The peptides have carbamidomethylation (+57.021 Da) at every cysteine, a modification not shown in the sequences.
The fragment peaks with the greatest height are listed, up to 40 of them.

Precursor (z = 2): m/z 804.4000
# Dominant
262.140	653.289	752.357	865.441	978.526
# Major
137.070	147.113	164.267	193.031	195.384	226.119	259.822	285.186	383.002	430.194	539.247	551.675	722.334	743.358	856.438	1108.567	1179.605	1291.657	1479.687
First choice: KDADAEIIVGGNYDK
Confidence in the match: 0.99
Alternative assignments: none
PTMs: none; Calculated monoisotopic mass: 1606.7839 Da; Precursor error: +1.0 ppm; Share of listed intensity explained: 64%; Observed mass: 1606.785 Da; Residues whose order the peaks leave open: D2-D4, A5-E6, N12-Y13
Peak assignments:
m/z 147.113: y(1)
m/z 262.140: y(2)
m/z 539.247: y(4)
m/z 653.289: y(6)
m/z 752.357: y(7)
m/z 865.441: y(8)
m/z 978.526: y(9)
m/z 1479.687: y(14)
m/z 430.194: b(4)
m/z 743.358: b(7)
m/z 856.438: b(8)
m/z 226.119: b(2)-H2O

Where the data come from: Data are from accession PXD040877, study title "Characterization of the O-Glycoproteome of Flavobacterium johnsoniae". Sample source (organism): Flavobacterium johnsoniae UW101. Sample conditions: strain: UW101; extract: SDS-PAGE gel bands, trypsin digest. The proteins were cleaved with trypsin. The instrument used was Orbitrap Fusion Lumos.